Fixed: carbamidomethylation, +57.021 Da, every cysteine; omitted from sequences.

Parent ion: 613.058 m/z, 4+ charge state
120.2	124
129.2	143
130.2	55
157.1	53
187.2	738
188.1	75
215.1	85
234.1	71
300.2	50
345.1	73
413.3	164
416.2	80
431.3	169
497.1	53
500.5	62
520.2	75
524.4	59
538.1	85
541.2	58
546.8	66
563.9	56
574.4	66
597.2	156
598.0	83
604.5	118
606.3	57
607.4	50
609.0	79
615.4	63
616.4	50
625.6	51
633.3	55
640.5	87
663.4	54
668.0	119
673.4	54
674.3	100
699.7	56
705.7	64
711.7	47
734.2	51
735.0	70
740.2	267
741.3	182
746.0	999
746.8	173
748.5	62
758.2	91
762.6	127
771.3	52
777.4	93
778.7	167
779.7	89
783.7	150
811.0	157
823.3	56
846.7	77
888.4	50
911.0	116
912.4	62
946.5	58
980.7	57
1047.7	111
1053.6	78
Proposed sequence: TLSEQAKAPEAFEADLDKAEASK
Estimated probability: 0.99
Modified residues: none
Molecular formula: C105H169N27O40
Theoretical neutral mass: 2448.2020 Da
Backbone bonds with an ion: 12 of 22
Protein match: DUF3072 domain-containing protein (BK022_06860, A0A1S1PBB4)
Location: 53-75
Taxon: Methylorubrum extorquens
Order not shown by the fragments: S3-E4, Q5-A6, E10-A11, F12-E13, A14-L16, K18-A21, S22-K23
Annotated peaks: y2 at 234.1 | y6 at 633.3 | y7 at 748.5 | y10 at 1047.7 | y10(2+) at 524.4 | y14(2+) at 762.6 | y15(2+) at 811.0 | y16(2+) at 846.7 | y17(2+) at 911.0 | y21(3+) at 746.0 | y22(3+) at 783.7 | b2 at 215.1 | b4 at 431.3 | b7 at 758.2 | b11(2+) at 563.9 | y1-H2O at 129.2 | y4-H2O at 416.2 | y6-H2O at 615.4 | b4-H2O at 413.3 | a2 at 187.2 | imm(F) at 120.2

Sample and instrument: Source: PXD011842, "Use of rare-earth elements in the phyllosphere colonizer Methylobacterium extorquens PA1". Organism: Methylorubrum extorquens PA1. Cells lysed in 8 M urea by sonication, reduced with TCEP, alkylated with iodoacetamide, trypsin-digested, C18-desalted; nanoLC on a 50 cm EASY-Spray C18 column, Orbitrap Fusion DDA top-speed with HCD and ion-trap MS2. The sample: strain: PA1; material: bacterial cells; setting: in planta (Arabidopsis thaliana phyllosphere). The protease here was trypsin. Peptides were fragmented with HCD and the spectra were recorded on Orbitrap Fusion. Expect fragment mass errors of up to 0.5 m/z.